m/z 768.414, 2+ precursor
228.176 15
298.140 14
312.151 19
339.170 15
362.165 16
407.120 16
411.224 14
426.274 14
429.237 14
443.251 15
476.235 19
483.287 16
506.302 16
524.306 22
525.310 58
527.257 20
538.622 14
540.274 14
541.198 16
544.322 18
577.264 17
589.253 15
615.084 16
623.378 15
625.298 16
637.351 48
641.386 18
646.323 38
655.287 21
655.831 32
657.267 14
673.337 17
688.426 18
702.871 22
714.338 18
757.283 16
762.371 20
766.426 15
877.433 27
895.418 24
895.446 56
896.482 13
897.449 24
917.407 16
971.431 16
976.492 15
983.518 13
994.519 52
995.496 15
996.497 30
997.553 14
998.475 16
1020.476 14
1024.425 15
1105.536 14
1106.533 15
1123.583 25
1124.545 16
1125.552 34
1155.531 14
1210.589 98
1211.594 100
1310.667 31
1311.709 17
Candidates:
  LLVSEVEETEIFK (confidence 80%)
  something unlisted (confidence 20%)
Fragment assignments:
- 429.24: internal LVSE
- 524.31: b5-H2O
- 623.38: b6-H2O
- 637.35: y5
- 641.39: b6
- 646.32: y11-H2O^2+
- 702.87: y12-H2O^2+
- 877.43: y7-H2O
- 895.45: y7
- 976.49: y8-H2O
- 994.52: y8
- 1105.54: y9-H2O
- 1106.53: y9-NH3
- 1210.59: y10
- 1211.59: y10 isotope

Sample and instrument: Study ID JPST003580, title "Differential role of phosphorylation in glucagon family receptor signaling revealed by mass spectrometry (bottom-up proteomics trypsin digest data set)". This one is from Homo sapiens. Sample details: strain: FreeStyle 293-F; material: cells; treatment: glucagon (1-29); dose: 1 µM; time: 10 min. Digestion protease: trypsin.